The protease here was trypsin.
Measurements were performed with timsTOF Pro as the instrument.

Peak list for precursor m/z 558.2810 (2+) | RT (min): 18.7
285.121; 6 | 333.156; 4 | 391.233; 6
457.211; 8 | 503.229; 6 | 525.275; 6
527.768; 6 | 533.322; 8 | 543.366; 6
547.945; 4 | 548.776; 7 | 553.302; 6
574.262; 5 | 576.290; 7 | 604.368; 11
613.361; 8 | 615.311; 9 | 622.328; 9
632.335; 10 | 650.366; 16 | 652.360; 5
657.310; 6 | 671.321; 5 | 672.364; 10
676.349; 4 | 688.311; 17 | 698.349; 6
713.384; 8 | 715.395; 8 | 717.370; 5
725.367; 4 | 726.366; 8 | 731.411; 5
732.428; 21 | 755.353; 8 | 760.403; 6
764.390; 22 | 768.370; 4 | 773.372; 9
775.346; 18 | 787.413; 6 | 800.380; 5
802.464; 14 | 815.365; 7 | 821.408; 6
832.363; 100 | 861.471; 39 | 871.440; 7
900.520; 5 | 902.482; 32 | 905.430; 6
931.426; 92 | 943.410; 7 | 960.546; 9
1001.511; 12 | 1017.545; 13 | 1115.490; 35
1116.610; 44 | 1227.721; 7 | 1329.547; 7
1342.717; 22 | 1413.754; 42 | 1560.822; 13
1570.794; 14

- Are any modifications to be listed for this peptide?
  No, nothing to report.

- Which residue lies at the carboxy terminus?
  E, that is, glutamate.

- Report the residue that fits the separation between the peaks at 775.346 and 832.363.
  They sit 57.017 apart, and that matches glycine (G) (residue mass 57.021).

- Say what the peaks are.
  y8: 832.36
y9: 931.43
y7: 775.35
y6: 688.31
y9-H2O^2: 457.21
b6-NH3: 525.28
y2: 285.12
b8: 760.40
y4: 503.23
y5: 574.26
NAF internal: 333.16

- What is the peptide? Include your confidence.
  AIVGSNAFAHE [0.99]

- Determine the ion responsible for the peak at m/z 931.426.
  m/z 931.426 represents y9, namely the last 9 residues (VGSNAFAHE), charge 1+.